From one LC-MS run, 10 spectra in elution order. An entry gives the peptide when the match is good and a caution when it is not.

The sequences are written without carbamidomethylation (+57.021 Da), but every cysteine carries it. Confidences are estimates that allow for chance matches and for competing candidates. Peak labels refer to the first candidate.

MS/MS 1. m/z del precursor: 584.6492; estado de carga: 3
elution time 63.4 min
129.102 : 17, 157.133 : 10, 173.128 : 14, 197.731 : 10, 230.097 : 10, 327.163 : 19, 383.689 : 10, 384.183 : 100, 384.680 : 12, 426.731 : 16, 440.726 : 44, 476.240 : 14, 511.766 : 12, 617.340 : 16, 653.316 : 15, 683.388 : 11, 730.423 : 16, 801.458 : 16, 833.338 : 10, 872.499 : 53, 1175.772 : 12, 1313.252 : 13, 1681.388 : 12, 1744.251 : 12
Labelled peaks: 327.163 [b5²⁺], 384.183 [b6²⁺], 440.726 [b7²⁺], 476.240 [b8²⁺], 511.766 [b9²⁺], 617.340 [y5], 653.316 [b5], 730.423 [y6], 801.458 [y7], 872.499 [y8]
Candidate: MRIN(+0.98)HNIAALNTLNR
Conf.: strong, 85%
Formula: C73H126N26O22S
Calculated mass: 1750.9261 Da
Matched intensity: 65%
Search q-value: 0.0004
Neutral mass: 1750.926 Da

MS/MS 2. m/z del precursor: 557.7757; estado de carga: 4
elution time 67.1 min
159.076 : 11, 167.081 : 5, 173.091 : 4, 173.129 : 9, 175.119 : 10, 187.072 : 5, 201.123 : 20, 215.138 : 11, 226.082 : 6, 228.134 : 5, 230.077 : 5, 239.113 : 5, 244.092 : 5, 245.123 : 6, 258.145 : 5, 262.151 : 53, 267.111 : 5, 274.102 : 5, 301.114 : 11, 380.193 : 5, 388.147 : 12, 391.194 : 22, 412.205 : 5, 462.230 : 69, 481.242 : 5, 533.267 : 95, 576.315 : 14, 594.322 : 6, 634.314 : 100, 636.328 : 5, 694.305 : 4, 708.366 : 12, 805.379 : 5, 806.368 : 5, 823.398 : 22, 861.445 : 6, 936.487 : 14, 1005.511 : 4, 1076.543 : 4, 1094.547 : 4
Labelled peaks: 159.076 [int SA], 173.091 [int TA], 173.129 [int LS-CO], 175.119 [y1], 187.072 [int GE], 201.123 [int LS], 215.138 [a2], 226.082 [int EN-H2O], 228.134 [int IN], 230.077 [int NN(+0.98)], 239.113 [int HT], 244.092 [int EN], 245.123 [y2-NH3], 262.151 [y2], 274.102 [int SGE], 301.114 [int GEN], 380.193 [b3], 388.147 [int SGEN], 391.194 [y3], 462.230 [y4], 481.242 [b4], 533.267 [y5], 576.315 [b5-H2O], 594.322 [b5], 634.314 [y6], 708.366 [b6], 805.379 [b7-H2O], 806.368 [b7-NH3], 823.398 [b7], 861.445 [y8], 936.487 [b8], 1076.543 [b10-H2O], 1094.547 [b10]
Candidate: LEHTINN(+0.98)LSASGENLTAAESR
Conf.: strong, 95%
Alternative assignments: LEHTIN(+0.98)NLSASGENLTAAESR (very weak, 5%)
The site of the modification is ambiguous.
Formula: C91H150N28O37
Calculated mass: 2227.0717 Da
Matched intensity: 94%
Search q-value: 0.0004
Neutral mass: 2227.074 Da

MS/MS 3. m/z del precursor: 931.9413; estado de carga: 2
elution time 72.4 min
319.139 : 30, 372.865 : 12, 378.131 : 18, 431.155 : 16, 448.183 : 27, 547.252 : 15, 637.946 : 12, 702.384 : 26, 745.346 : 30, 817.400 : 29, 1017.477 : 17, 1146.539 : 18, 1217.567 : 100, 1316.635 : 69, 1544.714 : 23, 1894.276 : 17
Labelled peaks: 319.139 [b3], 431.155 [b4-NH3], 448.183 [b4], 547.252 [b5], 702.384 [y7], 817.400 [y8], 1017.477 [y10], 1146.539 [y11], 1217.567 [y12], 1316.635 [y13], 1544.714 [y15]
Candidate: NGFEVVAEAEN(+0.98)GAQAVEK
Conf.: strong, 90%
Formula: C79H123N21O31
Calculated mass: 1861.8694 Da
Matched intensity: 80%
Neutral mass: 1861.868 Da

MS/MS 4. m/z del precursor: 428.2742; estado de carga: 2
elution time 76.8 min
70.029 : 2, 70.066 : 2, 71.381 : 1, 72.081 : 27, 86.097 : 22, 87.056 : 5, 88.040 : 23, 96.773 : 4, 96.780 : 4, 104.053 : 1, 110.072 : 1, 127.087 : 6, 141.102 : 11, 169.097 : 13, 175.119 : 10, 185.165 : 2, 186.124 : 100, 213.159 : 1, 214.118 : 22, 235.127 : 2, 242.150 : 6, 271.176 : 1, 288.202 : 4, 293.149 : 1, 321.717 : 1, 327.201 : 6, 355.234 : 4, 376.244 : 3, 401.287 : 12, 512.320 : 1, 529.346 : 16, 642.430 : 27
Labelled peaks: 72.081 [imm(V)], 86.097 [imm(L/I)], 87.056 [a1], 175.119 [y1], 185.165 [int VL-CO], 186.124 [a2], 213.159 [int VL], 214.118 [b2], 242.150 [int LQ], 271.176 [y2-NH3], 288.202 [y2], 321.717 [y5²⁺], 327.201 [b3], 355.234 [int LQL], 401.287 [y3], 512.320 [y4-NH3], 529.346 [y4], 642.430 [y5]
Candidate: NVLQLLR
Conf.: very strong, 98%
Formula: C38H70N12O10
Calculated mass: 854.5338 Da
Matched intensity: 78%
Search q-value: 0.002
Neutral mass: 854.534 Da

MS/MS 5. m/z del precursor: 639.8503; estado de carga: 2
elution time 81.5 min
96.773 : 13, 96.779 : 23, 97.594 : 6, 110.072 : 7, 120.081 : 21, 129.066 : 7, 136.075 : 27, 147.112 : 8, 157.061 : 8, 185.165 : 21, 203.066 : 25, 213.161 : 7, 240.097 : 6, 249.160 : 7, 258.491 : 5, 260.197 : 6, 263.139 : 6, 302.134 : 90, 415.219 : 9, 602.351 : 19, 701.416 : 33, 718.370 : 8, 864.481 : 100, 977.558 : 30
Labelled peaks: 136.075 [imm(Y)], 147.112 [y1], 185.165 [int VI-CO], 203.066 [b2], 213.161 [int VI], 260.197 [y2], 263.139 [int YV], 302.134 [b3], 415.219 [b4], 602.351 [y5], 701.416 [y6], 864.481 [y7], 977.558 [y8]
Candidate: SDVIYVN(+0.98)QVLK
Conf.: strong, 90%
Alternative assignments: SDVIYVNQ(+0.98)VLK (very weak, 5%)
The site of the modification is ambiguous.
Formula: C58H95N13O19
Calculated mass: 1277.6867 Da
Matched intensity: 77%
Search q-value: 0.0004
Neutral mass: 1277.686 Da

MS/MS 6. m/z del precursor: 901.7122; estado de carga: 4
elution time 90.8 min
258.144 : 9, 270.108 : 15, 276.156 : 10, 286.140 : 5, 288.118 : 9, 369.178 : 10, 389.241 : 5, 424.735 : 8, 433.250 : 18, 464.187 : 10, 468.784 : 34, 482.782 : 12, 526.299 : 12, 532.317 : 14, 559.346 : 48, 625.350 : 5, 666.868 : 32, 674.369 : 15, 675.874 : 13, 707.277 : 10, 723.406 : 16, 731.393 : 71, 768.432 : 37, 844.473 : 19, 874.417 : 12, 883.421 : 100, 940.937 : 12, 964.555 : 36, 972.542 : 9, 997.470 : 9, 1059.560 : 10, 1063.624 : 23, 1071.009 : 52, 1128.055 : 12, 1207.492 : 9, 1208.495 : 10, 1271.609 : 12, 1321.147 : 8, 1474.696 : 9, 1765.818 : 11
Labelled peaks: 258.144 [y2-H2O], 270.108 [int DPG], 276.156 [y2], 286.140 [int VGE], 288.118 [int GET], 389.241 [y3], 424.735 [b8-NH3²⁺], 433.250 [b8²⁺], 464.187 [int PGHGD], 482.782 [b9²⁺], 526.299 [b5], 532.317 [b10²⁺], 559.346 [y5], 625.350 [b12²⁺], 666.868 [b13-H2O²⁺], 674.369 [y6], 675.874 [b13²⁺], 723.406 [b14-H2O²⁺], 731.393 [y7], 768.432 [b7], 844.473 [y8], 874.417 [y18-H2O²⁺], 883.421 [y18²⁺], 940.937 [y19²⁺], 964.555 [b9], 972.542 [y10], 997.470 [y20²⁺], 1059.560 [y11], 1063.624 [b10], 1071.009 [y21²⁺], 1474.696 [y15], 1765.818 [y18]
Candidate: VANQLKNPVVGETIFIDPGHGDQDSGAIGN(+0.98)GLLEK
Conf.: very strong, 98%
Formula: C157H251N43O54
Calculated mass: 3602.8217 Da
Matched intensity: 86%
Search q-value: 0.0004
Neutral mass: 3602.820 Da

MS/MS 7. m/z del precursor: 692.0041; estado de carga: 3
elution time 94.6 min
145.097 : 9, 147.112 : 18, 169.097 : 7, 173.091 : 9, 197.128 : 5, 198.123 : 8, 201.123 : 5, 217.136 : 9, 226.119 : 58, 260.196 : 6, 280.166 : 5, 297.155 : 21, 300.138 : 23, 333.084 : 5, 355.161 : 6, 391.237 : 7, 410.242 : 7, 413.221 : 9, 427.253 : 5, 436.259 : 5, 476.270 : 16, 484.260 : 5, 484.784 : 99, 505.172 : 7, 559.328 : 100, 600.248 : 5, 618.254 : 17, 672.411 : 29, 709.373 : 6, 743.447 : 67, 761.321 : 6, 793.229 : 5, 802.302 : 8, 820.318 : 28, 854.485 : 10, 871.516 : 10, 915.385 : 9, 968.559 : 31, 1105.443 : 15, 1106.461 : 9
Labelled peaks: 145.097 [a2], 147.112 [y1], 169.097 [int PA], 173.091 [b2], 198.123 [int PQ-CO], 201.123 [int LS], 226.119 [int PQ], 260.196 [y2], 280.166 [y5²⁺], 297.155 [int PQA], 300.138 [int PAM], 333.084 [int GDC], 391.237 [y3], 410.242 [int PQAI], 413.221 [int IPAM], 436.259 [y8²⁺], 476.270 [y9-NH3²⁺], 484.784 [y9²⁺], 505.172 [b5], 559.328 [y5], 600.248 [b6-H2O], 618.254 [b6], 672.411 [y6], 743.447 [y7], 802.302 [b8-H2O], 820.318 [b8], 854.485 [y8-NH3], 871.516 [y8], 915.385 [b9-H2O], 968.559 [y9], 1105.443 [b11]
Candidate: TAGDCLSDIGDPQAIPAMIK selected as M+1
Conf.: very strong, 99%
Formula: C87H145N23O31S2
Calculated mass: 2071.9918 Da
Matched intensity: 92%
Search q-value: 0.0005
Neutral mass: 2072.990 Da (M+1 peak)

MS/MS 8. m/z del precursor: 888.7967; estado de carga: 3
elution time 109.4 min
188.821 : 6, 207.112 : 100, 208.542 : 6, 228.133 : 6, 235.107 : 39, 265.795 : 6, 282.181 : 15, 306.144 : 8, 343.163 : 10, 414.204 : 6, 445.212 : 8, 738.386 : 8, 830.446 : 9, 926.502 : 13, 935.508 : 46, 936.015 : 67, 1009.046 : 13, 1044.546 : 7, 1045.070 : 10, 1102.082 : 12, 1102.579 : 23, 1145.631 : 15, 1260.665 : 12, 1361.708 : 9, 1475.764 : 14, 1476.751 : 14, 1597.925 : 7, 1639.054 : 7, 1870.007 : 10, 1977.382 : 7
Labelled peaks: 207.112 [a2], 228.133 [int LN], 235.107 [b2], 282.181 [int PIA], 306.144 [b3], 343.163 [int AGVD], 738.386 [y13²⁺], 830.446 [y15²⁺], 926.502 [y17-H2O²⁺], 935.508 [y17²⁺], 936.015 [y17²⁺ isotope], 1009.046 [y18²⁺], 1044.546 [y19²⁺], 1102.082 [y20²⁺], 1102.579 [y20²⁺ isotope], 1145.631 [y10], 1260.665 [y11], 1361.708 [y12], 1475.764 [y13], 1870.007 [y17]
Candidate: SFAGVDAFPIALNTN(+0.98)DVDKIVETVK
Conf.: strong, 90%
Formula: C120H190N28O40
Calculated mass: 2663.3694 Da
Matched intensity: 85%
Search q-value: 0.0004
Neutral mass: 2663.368 Da

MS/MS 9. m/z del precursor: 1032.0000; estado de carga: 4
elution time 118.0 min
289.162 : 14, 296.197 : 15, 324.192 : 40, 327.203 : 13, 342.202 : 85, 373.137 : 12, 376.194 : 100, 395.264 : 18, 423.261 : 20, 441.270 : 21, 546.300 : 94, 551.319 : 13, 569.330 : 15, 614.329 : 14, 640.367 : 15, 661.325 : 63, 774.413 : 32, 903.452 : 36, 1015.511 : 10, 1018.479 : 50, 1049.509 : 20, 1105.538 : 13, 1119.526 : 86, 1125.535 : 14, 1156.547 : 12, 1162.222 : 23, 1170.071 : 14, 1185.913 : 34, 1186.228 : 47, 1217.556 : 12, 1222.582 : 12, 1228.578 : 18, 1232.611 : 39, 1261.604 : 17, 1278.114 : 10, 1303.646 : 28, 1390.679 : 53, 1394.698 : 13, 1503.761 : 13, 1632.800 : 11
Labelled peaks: 376.194 [b7-NH3²⁺], 614.329 [b5], 1125.535 [y9], 1228.578 [b22-NH3²⁺], 1390.679 [y24²⁺], 1394.698 [y12], 1632.800 [y14-H2O]
Candidate: RSEQLPGVAEEFLETDAPVFWAQQGLVNEEAYQMLK selected as M+2
Conf.: very weak, 30%
Alternative assignments: RSEQLPGVAEEFLETDAPVFWAQ(+0.98)QGLVNEEAYQMLK selected as M+1 (very weak, 10%); RSEQLPGVAEEFLETDAPVFWAQQ(+0.98)GLVNEEAYQMLK selected as M+1 (very weak, 10%)
Deamidation and a 13C precursor both add about 1 Da.
Neutral mass: 4123.971 Da (M+2 peak)

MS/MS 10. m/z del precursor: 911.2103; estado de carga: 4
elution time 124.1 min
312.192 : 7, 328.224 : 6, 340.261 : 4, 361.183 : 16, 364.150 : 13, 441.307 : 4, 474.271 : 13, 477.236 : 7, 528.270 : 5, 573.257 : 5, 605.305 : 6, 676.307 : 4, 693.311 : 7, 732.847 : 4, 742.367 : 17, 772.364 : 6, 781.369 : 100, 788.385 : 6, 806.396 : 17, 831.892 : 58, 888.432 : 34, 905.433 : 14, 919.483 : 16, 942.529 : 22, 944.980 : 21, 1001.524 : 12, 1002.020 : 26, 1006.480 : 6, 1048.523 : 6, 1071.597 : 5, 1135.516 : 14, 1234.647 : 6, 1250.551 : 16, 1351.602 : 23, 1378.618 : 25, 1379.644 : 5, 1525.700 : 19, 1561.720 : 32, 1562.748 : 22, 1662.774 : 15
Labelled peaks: 312.192 [int ITP], 328.224 [int TLL], 340.261 [int ILL], 361.183 [y3], 364.150 [b3], 441.307 [int LLIT], 474.271 [y4], 477.236 [b4], 605.305 [y5], 676.307 [y11²⁺], 693.311 [b6], 732.847 [y12²⁺], 742.367 [y6], 772.364 [y13-H2O²⁺], 781.369 [y13²⁺], 788.385 [b7-H2O], 806.396 [b7], 831.892 [y14²⁺], 888.432 [y15²⁺], 905.433 [y7], 919.483 [b8], 944.980 [y16²⁺], 1001.524 [y17²⁺], 1002.020 [y17²⁺ isotope], 1006.480 [y8], 1048.523 [b9], 1135.516 [y9], 1250.551 [y10], 1351.602 [y11], 1378.618 [b12], 1525.700 [b13], 1561.720 [y13], 1662.774 [y14]
Candidate: YAELDTLLEQSDFILLITPLTDETYHMIGER selected as M+2
Conf.: very strong, 99%
Formula: C164H255N37O54S
Calculated mass: 3638.8066 Da
Matched intensity: 89%
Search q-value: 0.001
Neutral mass: 3640.812 Da (M+2 peak)

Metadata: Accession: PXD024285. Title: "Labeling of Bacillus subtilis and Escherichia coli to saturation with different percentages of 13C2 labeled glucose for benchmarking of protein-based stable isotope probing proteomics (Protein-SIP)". Species listed for the study: Escherichia coli and Bacillus subtilis subsp. subtilis 6051-HGW. Recorded for this sample: strain: ATCC 6051; material: cells; medium: Bacillus minimal medium with glucose; treatment: glucose-2-13C labeling; dose: 0% 13C2 glucose (natural abundance). Protease used: trypsin. Instrument: Q Exactive Plus; fragmentation: HCD.